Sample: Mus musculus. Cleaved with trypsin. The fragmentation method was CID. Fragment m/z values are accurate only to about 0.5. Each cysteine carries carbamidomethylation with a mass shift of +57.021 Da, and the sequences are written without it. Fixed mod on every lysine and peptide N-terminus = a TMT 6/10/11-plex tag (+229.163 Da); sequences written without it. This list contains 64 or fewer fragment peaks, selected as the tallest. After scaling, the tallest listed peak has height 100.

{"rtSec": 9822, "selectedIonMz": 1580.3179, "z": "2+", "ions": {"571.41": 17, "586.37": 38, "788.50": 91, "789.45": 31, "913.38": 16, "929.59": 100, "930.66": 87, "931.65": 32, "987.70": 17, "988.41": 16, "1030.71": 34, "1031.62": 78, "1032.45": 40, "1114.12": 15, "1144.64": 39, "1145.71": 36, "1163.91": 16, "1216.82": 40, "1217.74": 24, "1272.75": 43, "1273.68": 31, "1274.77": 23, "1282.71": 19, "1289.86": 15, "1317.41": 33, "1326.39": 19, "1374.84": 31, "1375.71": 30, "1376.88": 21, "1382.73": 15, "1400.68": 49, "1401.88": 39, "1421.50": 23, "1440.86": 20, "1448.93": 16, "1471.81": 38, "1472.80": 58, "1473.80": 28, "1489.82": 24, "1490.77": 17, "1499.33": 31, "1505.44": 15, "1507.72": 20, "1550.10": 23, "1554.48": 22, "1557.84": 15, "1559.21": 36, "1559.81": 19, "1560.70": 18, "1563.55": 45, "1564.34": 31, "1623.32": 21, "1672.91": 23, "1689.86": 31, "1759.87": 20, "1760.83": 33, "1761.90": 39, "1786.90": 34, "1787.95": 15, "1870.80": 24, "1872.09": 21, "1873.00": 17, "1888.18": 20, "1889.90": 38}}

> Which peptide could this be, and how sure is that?
SGVISDNELQQALSNGTWTPFNPVTVR - 99%

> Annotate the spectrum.
571.41 y5, 929.59 y8, 1030.71 y9, 1216.82 y10, 1374.84 y12, 1759.87 y16, 1888.18 y17, 586.37 b4, 788.50 b6, 1031.62 b8, 1144.64 b9, 1272.75 b10, 1400.68 b11, 1471.81 b12, 1557.84 y14-H2O, 1382.73 b11-H2O, 789.45 b6 M+1, 1032.45 b8 M+1, 1217.74 y10 M+1, 1273.68 b10 M+1, 1375.71 y12 M+1